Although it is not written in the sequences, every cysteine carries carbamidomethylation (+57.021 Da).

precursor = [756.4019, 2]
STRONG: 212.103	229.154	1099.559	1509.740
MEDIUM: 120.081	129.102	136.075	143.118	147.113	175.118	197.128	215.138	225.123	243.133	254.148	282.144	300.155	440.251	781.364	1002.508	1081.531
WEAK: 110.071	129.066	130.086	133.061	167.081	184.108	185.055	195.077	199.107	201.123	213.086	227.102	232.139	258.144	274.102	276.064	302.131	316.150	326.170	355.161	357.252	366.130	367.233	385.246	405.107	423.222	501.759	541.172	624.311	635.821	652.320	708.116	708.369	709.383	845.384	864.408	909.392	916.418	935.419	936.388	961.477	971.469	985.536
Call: EIGIPPEQSLETAK
Confidence: 90%
Mods: none
Chemical formula: C66H110N16O24
Precursor mass error: +0.9 ppm
Share of listed intensity explained: 42%
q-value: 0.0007
Protein match: Actin-related protein 3 (410115, A0A7M7TF48)
Protein positions: 212-225
Measured neutral mass: 1510.789 Da
Order not fixed by the main ion series: E1-I2, P6-A13
Ions assigned: 129.102 y_1-H2O+, 130.086 y_1-NH3+, 147.113 y_1+, 199.107 int. PE-CO, 201.123 y_2-NH3+, 215.138 a_2+, 225.123 b_2-H2O+, 227.102 int. PE, 243.133 b_2+, 282.144 b_3-H2O+, 300.155 b_3+, 355.161 int. PEQ, 501.759 y_9++, 1002.508 y_9+, 1099.559 y_10+

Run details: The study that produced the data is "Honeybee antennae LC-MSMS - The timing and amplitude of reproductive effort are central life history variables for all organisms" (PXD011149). The sample originates from Apis mellifera. Proteins were digested with trypsin. The mass spectrometer was Q Exactive.